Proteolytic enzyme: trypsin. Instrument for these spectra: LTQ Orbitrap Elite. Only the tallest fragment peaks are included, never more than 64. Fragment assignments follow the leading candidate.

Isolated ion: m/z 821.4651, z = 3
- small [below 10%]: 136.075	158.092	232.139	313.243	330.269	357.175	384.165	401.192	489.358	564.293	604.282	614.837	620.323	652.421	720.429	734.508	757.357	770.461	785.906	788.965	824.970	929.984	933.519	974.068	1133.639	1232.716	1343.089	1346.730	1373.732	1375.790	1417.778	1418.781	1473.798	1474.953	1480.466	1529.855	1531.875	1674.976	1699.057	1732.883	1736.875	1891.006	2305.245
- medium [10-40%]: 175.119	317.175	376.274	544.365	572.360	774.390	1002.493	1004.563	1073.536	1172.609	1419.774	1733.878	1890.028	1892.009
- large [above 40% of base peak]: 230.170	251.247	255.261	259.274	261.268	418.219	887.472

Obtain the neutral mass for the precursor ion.
The neutral mass is 2461.373 Da, from (m/z − 1.00728) × 3.

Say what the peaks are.
* 418.219 = y3
* 887.472 = y8
* 230.170 = tag ion
* 572.360 = b3
* 1073.536 = y10
* 1172.609 = y11
* 774.390 = y7
* 544.365 = a3
* 175.119 = y1
* 1002.493 = y9
* 1529.855 = y12
* 933.519 = b6
* 158.092 = y1-NH3
* 401.192 = y3-NH3
* 136.075 = imm. Y
* 357.175 = internal ADIG
* 232.139 = y2
* 604.282 = y5
* 1891.006 = y15
* 757.357 = y7-NH3
* 770.461 = b5

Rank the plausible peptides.
(ac)-TAK(tmt)PTYK(tmt)VADIGLADWGR
Estimated confidence: secure, 99%

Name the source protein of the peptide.
Adenosylhomocysteinase (MGAL_10B091492, A0A8B6DSL8), residues 2 to 19.

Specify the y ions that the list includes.
y1, y2, y3, y5, y7, y8, y9, y10, y11, y12 and y15.

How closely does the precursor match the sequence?
The error is 0.0 ppm relative to the theoretical m/z of 821.4651.

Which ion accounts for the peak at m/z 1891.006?
The ion y15 gives the peak at m/z 1891.006; it corresponds to the last 15 residues (PTYKVADIGLADWGR), charge 1+.